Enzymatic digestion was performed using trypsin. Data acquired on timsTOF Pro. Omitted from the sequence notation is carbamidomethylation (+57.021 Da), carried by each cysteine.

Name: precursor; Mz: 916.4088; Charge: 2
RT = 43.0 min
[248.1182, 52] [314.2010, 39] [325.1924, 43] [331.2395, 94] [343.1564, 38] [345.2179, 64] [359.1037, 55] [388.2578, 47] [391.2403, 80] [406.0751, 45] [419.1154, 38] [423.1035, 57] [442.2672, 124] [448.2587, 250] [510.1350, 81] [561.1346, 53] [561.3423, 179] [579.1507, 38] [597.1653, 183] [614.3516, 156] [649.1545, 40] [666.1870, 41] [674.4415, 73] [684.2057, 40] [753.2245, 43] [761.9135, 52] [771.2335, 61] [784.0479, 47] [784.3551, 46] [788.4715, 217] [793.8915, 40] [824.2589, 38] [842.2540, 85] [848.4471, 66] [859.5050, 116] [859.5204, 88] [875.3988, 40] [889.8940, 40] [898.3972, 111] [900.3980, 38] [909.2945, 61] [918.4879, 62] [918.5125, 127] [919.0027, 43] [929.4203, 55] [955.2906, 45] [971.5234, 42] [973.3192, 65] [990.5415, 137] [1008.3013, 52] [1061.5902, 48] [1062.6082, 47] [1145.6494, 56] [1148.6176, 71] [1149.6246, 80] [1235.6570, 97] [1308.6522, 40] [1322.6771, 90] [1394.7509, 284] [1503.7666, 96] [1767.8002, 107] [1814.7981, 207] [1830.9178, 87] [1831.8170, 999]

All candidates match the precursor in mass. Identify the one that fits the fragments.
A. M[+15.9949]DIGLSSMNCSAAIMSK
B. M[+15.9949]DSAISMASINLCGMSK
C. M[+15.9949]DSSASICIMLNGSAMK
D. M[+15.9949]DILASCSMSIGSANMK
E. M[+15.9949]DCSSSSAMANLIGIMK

The answer is E, M[+15.9949]DCSSSSAMANLIGIMK. Number of matched b and y ions: 0 for A, 0 for B, 0 for C, 0 for D and 17 for E.

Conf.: confident
What each peak is: 359.1037 is b3-CH4SO | 391.2403 is y3 | 423.1035 is b3 | 448.2587 is y4 | 510.1350 is b4 | 561.3423 is y5 | 579.1507 is b5-H2O | 597.1653 is b5 | 666.1870 is b6-H2O | 684.2057 is b6 | 753.2245 is b7-H2O | 771.2335 is b7 | 788.4715 is y7 | 824.2589 is b8-H2O | 842.2540 is b8 | 859.5050 is y8 | 955.2906 is b9-H2O | 973.3192 is b9 | 990.5415 is y9 | 1061.5902 is y10 | 1148.6176 is y11 | 1149.6246 is y11 M+1 | 1235.6570 is y12 | 1322.6771 is y13 | 1831.8170 is precursor